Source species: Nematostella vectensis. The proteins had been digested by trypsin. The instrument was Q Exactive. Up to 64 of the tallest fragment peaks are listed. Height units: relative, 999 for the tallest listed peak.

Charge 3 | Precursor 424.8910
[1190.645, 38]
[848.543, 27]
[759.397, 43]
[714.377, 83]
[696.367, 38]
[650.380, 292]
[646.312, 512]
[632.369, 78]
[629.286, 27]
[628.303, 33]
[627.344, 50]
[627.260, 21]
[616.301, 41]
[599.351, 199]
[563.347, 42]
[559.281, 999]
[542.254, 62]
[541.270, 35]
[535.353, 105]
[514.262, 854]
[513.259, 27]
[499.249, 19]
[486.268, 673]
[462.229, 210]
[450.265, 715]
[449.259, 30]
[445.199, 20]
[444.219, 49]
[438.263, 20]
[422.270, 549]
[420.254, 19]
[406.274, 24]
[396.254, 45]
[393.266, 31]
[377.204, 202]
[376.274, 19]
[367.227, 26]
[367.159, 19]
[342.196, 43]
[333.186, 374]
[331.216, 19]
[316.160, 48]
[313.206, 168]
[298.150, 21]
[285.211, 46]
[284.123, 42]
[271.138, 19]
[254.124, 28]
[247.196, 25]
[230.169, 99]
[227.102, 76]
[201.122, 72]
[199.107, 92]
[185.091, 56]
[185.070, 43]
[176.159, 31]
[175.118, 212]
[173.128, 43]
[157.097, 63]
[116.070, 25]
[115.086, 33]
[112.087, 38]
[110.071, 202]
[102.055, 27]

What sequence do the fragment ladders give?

Precursor m/z = 424.8910, charge = 3+, neutral mass = 1271.651 Da.

y ions in order from the C-terminus, measured from water plus a proton (19.018):
y1 175.118: +156.100 = R
y3 333.186: +158.068 = tentatively A + S, or G + T, order unknown
y4 462.229: +129.043 = E
y5 559.281: +97.052 = P
y6 646.312: +87.031 = S
y7 759.397: +113.085 = L/I
The last y ion falls 513.26 short of MH+, which corresponds to tentatively H + M(+15.99), after taking off the terminal +229.16, order unknown

Reading from the N-terminal end, the b series starts at a proton (1.007):
b1 377.204: +376.197 = M(+15.99) with the terminal +229.16
b2 514.262: +137.058 = H
b3 627.344: +113.082 = L/I
b4 714.377: +87.033 = S

Result: [TMT6plex]-M[Oxidation]HLSPE(158.068 Da)R, incomplete where a mass is shown. I and L are not distinguished.

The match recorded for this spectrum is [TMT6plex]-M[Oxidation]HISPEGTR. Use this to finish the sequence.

GT weighs 158.069, for the gap of 158.068.
The peptide's calculated mass is 1271.650 Da.

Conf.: firm, 99%
Annotated peaks: 175.118 y1 +R | 333.186 y3 +GT | 462.229 y4 +E | 559.281 y5 +P | 646.312 y6 +S | 759.397 y7 +I | 377.204 b1 +[TMT6plex]-M[Oxidation] | 514.262 b2 +H | 627.344 b3 +I | 714.377 b4 +S | 499.249 b7++ +PEG | 316.160 y3-NH3 | 444.219 y4-H2O | 445.199 y4-NH3 | 541.270 y5-H2O | 542.254 y5-NH3 | 271.138 y5-H2O++ | 628.303 y6-H2O | 629.286 y6-NH3 | 450.265 b2-CH4SO | 563.347 b3-CH4SO | 650.380 b4-CH4SO | 696.367 b4-H2O | 486.268 a2 | 599.351 a3 | 157.097 internal SP-CO | 173.128 internal IS-CO | 185.091 internal SP | 199.107 internal PE-CO | 201.122 internal IS | 227.102 internal PE | 284.123 internal PEG | 102.055 E immonium | 110.071 H immonium | 112.087 R-NH3 immonium | 230.169 cleaved tag